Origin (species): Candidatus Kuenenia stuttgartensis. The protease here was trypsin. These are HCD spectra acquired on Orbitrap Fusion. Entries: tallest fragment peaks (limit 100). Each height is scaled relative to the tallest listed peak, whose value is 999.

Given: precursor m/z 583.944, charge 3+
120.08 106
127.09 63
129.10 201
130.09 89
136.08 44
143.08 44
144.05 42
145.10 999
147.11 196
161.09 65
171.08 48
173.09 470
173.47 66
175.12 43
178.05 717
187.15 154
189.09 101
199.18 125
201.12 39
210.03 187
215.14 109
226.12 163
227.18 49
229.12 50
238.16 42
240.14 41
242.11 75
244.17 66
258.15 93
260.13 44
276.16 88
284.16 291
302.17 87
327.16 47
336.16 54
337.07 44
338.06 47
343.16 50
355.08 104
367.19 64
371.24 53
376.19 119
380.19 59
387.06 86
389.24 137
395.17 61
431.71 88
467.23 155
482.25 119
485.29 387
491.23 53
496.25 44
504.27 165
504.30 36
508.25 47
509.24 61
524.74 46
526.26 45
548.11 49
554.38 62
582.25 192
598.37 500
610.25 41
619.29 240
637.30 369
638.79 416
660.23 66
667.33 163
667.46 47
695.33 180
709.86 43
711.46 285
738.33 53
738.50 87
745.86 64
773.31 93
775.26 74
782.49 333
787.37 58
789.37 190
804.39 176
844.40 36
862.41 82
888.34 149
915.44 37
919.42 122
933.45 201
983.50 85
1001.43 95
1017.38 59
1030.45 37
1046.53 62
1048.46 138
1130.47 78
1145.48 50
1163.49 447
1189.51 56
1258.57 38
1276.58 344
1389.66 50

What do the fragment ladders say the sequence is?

A precursor at m/z 583.944 with charge 3+ means a neutral mass of 1748.810 Da.

The y ladder begins at 19.018 (water plus a proton) and is read from the C-terminus:
y1 147.11: +128.09 = K
y2 276.16: +129.05 = E
y3 389.24: +113.08 = L/I
y4 504.27: +115.03 = D
y5 667.33: +163.06 = Y
y6 804.39: +137.06 = H
y7 919.42: +115.03 = D
y8 1048.46: +129.04 = E
y9 1163.49: +115.03 = D
y10 1276.58: +113.09 = L/I
y11 1389.66: +113.08 = L/I
The gap from the last y ion to the whole peptide (MH+) is 360.16, which corresponds to an unread stretch

b series read N-terminus first; origin at a proton (1.007):
b2 173.09: +172.08 = possibly A + T (order not shown)
b3 260.13: +87.04 = S

Joining the ladders at b 260.13 and y 1389.66: 101.03 = T

From these steps alone: <gap 172.08>STLLDEDHYDLEK. Each L may be isoleucine.

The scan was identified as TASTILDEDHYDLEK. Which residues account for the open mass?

172.08: TA, 172.085 by calculation
Its calculated mass is 1748.810 Da, and the precursor gives 1748.810.

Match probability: 0.99
Peak assignments: y1 = 147.11; y2 = 276.16; y3 = 389.24; y4 = 504.27; y5 = 667.33; y6 = 804.39; y7 = 919.42; y8 = 1048.46; y8^2 = 524.74; y9 = 1163.49; y9^2 = 582.25; y10 = 1276.58; y10^2 = 638.79; y11 = 1389.66; y11^2 = 695.33; y12^2 = 745.86; y13^2 = 789.37; b2 = 173.09; b3 = 260.13; y1-18 = 129.10; y1-17 = 130.09; y2-18 = 258.15; y6-17 = 787.37; y8-18 = 1030.45; y9-18 = 1145.48; y10-18 = 1258.57; b3-18 = 242.11; b4-18 = 343.16; a2 = 145.10; STI-18 internal = 284.16; STI internal = 302.17; Imm-Y = 136.08